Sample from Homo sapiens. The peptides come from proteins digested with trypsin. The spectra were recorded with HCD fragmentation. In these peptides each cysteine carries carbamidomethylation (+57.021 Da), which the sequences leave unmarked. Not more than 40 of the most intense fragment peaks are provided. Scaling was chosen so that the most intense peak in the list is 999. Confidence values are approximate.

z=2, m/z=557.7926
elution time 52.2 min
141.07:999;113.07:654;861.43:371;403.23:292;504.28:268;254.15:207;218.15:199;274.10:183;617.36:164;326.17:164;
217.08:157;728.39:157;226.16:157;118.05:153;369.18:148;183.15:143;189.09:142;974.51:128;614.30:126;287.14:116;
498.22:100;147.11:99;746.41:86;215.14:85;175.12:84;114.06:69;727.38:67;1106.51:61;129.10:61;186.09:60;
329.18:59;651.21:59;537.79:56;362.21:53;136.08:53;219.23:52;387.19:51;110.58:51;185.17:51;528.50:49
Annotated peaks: 147.11: y1 +K | 218.15: y2 +A | 403.23: y4 +GQ | 504.28: y5 +T | 617.36: y6 +L | 746.41: y7 +E | 861.43: y8 +D | 974.51: y9 +L | 141.07: b1 +(carb)-P | 254.15: b2 +L | 369.18: b3 +D | 498.22: b4 +E | 129.10: y1-H2O | 329.18: y3-NH3 | 728.39: y7-H2O | 113.07: a1 | 226.16: a2 | 186.09: internal GQ | 215.14: internal LT | 287.14: internal TGQ
Leading candidate: (carb)-PLDELTGQAK
Conf.: near certain
Molecular formula: C47H79N13O18
Precursor error: +3.6 ppm
Backbone bonds with an ion: 8 of 9
Protein: Xin actin-binding repeat-containing protein 1 (XIRP1, Q702N8)
Species: Homo sapiens
Measured neutral mass: 1113.571 Da
Order taken from the database: G7-Q8